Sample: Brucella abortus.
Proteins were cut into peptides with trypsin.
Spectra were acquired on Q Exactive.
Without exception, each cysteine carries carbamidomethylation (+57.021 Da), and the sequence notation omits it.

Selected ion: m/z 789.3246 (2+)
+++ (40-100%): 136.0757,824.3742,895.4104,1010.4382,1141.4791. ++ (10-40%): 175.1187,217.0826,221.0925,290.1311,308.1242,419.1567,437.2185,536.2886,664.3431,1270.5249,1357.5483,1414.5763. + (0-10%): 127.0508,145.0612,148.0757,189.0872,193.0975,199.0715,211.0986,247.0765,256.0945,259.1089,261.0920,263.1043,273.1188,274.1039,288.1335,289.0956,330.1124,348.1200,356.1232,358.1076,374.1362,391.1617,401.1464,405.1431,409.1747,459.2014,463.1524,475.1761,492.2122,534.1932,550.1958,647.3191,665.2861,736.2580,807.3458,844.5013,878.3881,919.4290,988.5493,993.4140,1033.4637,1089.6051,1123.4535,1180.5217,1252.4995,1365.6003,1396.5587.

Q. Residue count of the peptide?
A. Residues: 13.

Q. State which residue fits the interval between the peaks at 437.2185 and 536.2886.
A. The two peaks differ by 99.0701; this matches valine (V), residue mass 99.0684.

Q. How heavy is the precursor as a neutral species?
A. Neutral mass: 1576.635 Da; formula: (m/z − 1.00728) × 2.

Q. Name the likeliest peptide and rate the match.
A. YGSEMDACQVFDR (confident)

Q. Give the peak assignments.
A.
  175.12 y1
  437.22 y3
  536.29 y4
  664.34 y5
  824.37 y6
  895.41 y7
  1010.44 y8
  1141.48 y9
  1270.52 y10
  1357.55 y11
  1414.58 y12
  221.09 b2
  308.12 b3
  273.12 y2-NH3
  647.32 y5-NH3
  807.35 y6-NH3
  878.39 y7-NH3
  993.41 y8-NH3
  1396.56 y12-H2O
  419.16 b4-H2O
  550.20 b5-H2O
  736.26 b7-H2O
  193.10 a2
  127.05 internal GS-H2O
  145.06 internal GS
  189.09 internal SE-CO
  199.07 internal SE-H2O
  217.08 internal SE
  247.08 internal MD
  256.09 internal GSE-H2O
  261.09 internal EM
  263.10 internal FD
  274.10 internal GSE
  289.10 internal CQ
  405.14 internal GSEM
  459.20 internal ACQV
  463.15 internal SEMD
  136.08 immonium Y

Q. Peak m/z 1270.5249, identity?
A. The m/z 1270.5249 peak is y10, meaning the last 10 residues (EMDACQVFDR), charge 1+.

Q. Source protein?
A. Vitamin B12-dependent ribonucleotide reductase (BruAb1_1048, Q57D87), residues 103 to 115.

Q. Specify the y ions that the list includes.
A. y1, y3, y4, y5, y6, y7, y8, y9, y10, y11 and y12.